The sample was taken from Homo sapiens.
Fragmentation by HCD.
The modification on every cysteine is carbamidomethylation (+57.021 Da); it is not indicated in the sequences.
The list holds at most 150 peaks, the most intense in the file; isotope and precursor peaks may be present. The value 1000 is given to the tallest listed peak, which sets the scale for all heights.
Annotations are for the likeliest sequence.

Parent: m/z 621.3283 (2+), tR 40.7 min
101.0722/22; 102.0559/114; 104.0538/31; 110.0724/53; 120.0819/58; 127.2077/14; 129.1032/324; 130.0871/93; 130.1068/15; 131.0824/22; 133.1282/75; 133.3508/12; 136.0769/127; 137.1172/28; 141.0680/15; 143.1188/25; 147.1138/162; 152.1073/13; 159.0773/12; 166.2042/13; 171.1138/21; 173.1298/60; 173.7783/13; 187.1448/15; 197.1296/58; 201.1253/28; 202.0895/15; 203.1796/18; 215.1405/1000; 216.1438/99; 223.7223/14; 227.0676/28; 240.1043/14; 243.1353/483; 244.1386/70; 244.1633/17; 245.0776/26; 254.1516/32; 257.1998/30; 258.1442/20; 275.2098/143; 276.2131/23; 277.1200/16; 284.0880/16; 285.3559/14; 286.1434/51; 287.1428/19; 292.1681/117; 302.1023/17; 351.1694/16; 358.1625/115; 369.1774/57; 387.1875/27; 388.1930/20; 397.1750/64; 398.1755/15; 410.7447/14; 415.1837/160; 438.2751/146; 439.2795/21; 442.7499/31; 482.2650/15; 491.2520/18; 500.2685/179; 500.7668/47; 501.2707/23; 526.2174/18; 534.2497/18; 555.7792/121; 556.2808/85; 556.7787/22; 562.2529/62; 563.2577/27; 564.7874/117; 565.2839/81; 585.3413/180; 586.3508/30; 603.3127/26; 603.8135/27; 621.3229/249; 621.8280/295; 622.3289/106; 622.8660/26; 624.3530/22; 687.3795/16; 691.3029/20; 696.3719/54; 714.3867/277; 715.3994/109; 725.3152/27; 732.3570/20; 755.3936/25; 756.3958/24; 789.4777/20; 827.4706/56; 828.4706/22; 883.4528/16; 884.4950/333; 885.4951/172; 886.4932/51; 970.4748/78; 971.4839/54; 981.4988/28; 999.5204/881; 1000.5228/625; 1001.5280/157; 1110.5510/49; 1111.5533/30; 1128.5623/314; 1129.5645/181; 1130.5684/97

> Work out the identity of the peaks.
y1+: 147.1138
y2+: 275.2098
y3+: 438.2751
y4+: 585.3413
y5+: 714.3867
y6+: 827.4706
y7+: 884.4950
y7++: 442.7499
y8+: 999.5204
y8++: 500.2685
y9+: 1128.5623
y9++: 564.7874
b2+: 243.1353
b3+: 358.1625
b4+: 415.1837
y1-H2O+: 129.1032
y1-NH3+: 130.0871
y2-H2O+: 257.1998
y5-H2O+: 696.3719
y9-H2O+: 1110.5510
y9-H2O++: 555.7792
b4-H2O+: 397.1750
a2+: 215.1405
a4+: 387.1875
internal-GI-CO: 143.1188
internal-GI: 171.1138
internal-ED-H2O: 227.0676
internal-ED: 245.0776
internal-EF: 277.1200
internal-EDG-H2O: 284.0880
internal-DGI: 286.1434
internal-YK: 292.1681
internal-EDG: 302.1023
imm(E): 102.0559
imm(F): 120.0819
imm(Y): 136.0769
y1-H2O+ M+1: 130.1068
a2+ M+1: 216.1438
b2+ M+1: 244.1386
y2+ M+1: 276.2131
b4-H2O+ M+1: 398.1755
y3+ M+1: 439.2795
y8++ M+1: 500.7668
y8++ M+2: 501.2707
y9-H2O++ M+1: 556.2808
y9-H2O++ M+2: 556.7787
y9++ M+1: 565.2839
y6+ M+1: 828.4706
y7+ M+1: 885.4951
y7+ M+2: 886.4932
y8+ M+1: 1000.5228
y8+ M+2: 1001.5280
y9-H2O+ M+1: 1111.5533
y9+ M+1: 1129.5645
y9+ M+2: 1130.5684

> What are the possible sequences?
1. LEDGIEFYKK (0.99)

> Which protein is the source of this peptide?
Pleckstrin (PLEK, P08567), residues 29 to 38.

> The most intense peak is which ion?
m/z 215.1405 = a2+; the first 2 residues (LE), charge 1+, minus CO.

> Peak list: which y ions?
y1, y2, y3, y4, y5, y6, y7, y8 and y9.

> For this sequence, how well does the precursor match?
theoretical_mz=621.3243; error=+6.5 ppm.